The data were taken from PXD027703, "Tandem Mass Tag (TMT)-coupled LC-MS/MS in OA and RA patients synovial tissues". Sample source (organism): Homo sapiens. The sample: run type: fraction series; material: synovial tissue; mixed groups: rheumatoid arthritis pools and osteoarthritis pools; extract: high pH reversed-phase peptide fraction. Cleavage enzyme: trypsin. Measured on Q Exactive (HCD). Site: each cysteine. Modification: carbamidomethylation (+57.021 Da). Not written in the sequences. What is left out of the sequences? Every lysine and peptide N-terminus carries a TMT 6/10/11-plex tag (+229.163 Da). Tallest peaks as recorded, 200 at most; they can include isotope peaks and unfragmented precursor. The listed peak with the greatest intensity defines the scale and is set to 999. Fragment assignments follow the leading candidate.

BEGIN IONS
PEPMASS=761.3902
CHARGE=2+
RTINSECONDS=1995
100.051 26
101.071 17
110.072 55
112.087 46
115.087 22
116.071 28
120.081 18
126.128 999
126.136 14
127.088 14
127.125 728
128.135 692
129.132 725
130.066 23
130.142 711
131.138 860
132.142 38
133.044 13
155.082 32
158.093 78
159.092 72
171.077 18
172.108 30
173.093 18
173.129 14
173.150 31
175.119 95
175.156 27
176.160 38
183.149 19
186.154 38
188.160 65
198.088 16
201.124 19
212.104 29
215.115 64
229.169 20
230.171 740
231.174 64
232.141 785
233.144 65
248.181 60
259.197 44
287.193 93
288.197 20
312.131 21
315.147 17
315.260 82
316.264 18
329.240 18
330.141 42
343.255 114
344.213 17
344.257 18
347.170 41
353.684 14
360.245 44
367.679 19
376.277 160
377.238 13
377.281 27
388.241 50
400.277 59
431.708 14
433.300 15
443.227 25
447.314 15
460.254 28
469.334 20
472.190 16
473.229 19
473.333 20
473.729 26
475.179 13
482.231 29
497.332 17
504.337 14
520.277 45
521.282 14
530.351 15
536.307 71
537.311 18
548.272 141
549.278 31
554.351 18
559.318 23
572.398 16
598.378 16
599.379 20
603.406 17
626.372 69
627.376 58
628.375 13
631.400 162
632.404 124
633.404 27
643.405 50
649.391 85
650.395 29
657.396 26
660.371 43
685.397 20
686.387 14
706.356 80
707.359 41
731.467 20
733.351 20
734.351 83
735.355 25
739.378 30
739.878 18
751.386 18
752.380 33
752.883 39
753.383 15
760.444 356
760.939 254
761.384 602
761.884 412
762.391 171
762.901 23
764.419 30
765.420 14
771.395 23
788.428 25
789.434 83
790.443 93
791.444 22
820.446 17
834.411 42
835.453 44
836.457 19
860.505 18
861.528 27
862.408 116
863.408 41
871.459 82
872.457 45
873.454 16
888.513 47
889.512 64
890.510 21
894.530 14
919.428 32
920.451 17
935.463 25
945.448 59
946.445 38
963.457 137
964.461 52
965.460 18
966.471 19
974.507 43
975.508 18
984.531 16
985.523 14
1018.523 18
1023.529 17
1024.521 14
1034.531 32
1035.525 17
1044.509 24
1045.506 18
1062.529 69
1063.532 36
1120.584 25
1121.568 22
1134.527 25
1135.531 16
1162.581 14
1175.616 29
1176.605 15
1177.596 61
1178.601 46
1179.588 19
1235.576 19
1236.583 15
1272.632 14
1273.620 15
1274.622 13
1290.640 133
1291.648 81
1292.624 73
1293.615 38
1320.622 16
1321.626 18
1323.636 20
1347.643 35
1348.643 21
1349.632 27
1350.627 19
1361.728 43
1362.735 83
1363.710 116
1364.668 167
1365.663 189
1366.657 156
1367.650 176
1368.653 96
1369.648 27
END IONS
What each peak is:
101.071: immonium Q
112.087: immonium R-NH3
126.128: tag reporter
126.136: tag reporter
127.125: tag reporter
128.135: tag reporter
129.132: tag reporter
130.142: tag reporter
131.138: tag reporter
132.142: tag reporter iso1
133.044: immonium C(cam)
158.093: y1-NH3
159.092: immonium W
175.119: y1
215.115: y2-NH3
230.171: intact tag
231.174: intact tag iso1
232.141: y2
233.144: y2 iso1
259.197: a1
287.193: b1
288.197: b1 iso1
330.141: y3-NH3
347.170: y3
360.245: a2
388.241: b2
443.227: y4-NH3
460.254: y4
475.179: CWQ internal
520.277: a3
521.282: a3 iso1
548.272: b3
549.278: b3 iso1
559.318: y5
660.371: y6
706.356: a4
707.359: a4 iso1
734.351: b4
735.355: b4 iso1
752.380: p-H2O++
752.883: p-NH3++
753.383: p-NH3++ iso1
771.395: y7-NH3
788.428: y7
834.411: a5
862.408: b5
863.408: b5 iso1
935.463: a6
945.448: b6-H2O
946.445: b6-H2O iso1
963.457: b6
964.461: b6 iso1
965.460: b6 iso2
966.471: b6 iso3
974.507: y8
975.508: y8 iso1
1034.531: a7
1044.509: b7-H2O
1045.506: b7-H2O iso1
1062.529: b7
1063.532: b7 iso1
1134.527: y9
1135.531: y9 iso1
1175.616: b8
1235.576: y10
1236.583: y10 iso1
1272.632: b9-H2O
1273.620: b9-NH3
1274.622: b9-NH3 iso1
1290.640: b9
1291.648: b9 iso1
1347.643: b10
1348.643: b10 iso1
Sequence: GTCWQTVIDGR, 99%
Modified residues: only the fixed ones
Monoisotopic mass: 1520.7609 Da
Precursor error: +3.3 ppm
Bonds covered: 10 of 10
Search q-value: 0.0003
Protein match: Fibrillin-1 (FBN1, P35555)
Further peaks fit a co-eluting peptide: GPLEYVPSAK, 2+, precursor 759.95. Ions: y1 376.277, y2 447.314, b3 497.332, b4 626.372, y4 631.400, b5 789.434